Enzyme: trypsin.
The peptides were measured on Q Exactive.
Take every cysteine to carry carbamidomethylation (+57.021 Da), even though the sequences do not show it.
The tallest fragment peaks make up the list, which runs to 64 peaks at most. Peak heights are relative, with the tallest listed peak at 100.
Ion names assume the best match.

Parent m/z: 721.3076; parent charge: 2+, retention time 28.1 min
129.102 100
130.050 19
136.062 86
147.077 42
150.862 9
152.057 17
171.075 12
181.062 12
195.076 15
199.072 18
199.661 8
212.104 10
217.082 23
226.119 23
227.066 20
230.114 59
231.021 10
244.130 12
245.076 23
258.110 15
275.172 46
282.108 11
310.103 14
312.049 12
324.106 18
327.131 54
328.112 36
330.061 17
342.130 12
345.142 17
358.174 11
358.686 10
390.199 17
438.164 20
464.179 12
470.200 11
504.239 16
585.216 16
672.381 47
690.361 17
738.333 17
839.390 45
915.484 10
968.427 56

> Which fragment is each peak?
147.077 y1, 275.172 y2, 390.199 y3, 504.239 y4, 738.333 y6, 839.390 y7, 968.427 y8, 245.076 b2, 130.050 y1-NH3, 227.066 b2-H2O, 328.112 b3-H2O, 585.216 b5-H2O, 217.082 a2, 327.131 internal-DTQ-H2O, 345.142 internal-DTQ, 358.174 internal-NDK, 464.179 internal-SFND

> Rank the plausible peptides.
EDTQETSFNDKQ
Assignment confidence: 99%

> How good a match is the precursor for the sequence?
The calculated m/z is 721.3075, so the error is +0.1 ppm.